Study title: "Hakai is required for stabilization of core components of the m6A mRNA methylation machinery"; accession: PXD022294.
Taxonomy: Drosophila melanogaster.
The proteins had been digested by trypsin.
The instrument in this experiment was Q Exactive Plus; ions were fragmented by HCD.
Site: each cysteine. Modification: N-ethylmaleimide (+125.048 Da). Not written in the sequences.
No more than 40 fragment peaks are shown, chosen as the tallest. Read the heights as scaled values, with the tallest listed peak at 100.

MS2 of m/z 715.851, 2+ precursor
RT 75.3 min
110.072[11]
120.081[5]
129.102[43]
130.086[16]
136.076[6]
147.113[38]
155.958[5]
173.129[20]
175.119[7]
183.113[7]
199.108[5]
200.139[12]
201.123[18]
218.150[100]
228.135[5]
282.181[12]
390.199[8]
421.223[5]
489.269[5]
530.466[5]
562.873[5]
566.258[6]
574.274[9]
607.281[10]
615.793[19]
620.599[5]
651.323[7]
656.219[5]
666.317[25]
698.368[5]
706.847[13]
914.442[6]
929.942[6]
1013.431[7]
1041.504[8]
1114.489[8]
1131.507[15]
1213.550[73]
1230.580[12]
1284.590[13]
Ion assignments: y1 +K = 147.113; y2 +A = 218.150; y4 +GD = 390.199; y5 +V = 489.269; y9 = 1131.507; y9^2 = 566.258; y10 +V = 1230.580; y10^2 = 615.793; y11^2 +T = 666.317; b2 +VT = 201.123; b8 = 1041.504; b10 +GD = 1213.550; b10^2 = 607.281; b11 +A = 1284.590; y1-H2O = 129.102; y1-NH3 = 130.086; y2-H2O = 200.139; y9-NH3 = 1114.489; b2-H2O = 183.113; b3-H2O = 282.181; a2 = 173.129; precursor-H2O^2 = 706.847
Call: VTVCEREVGDAK (near certain)
Molecular formula: C59H99N17O22S
Calculated mass: 1429.6871 Da
Intensity explained: 82%
Bonds covered: 7 of 11
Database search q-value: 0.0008
Measured neutral mass: 1429.687 Da
Order not shown by the fragments: C4-E7, G9-D10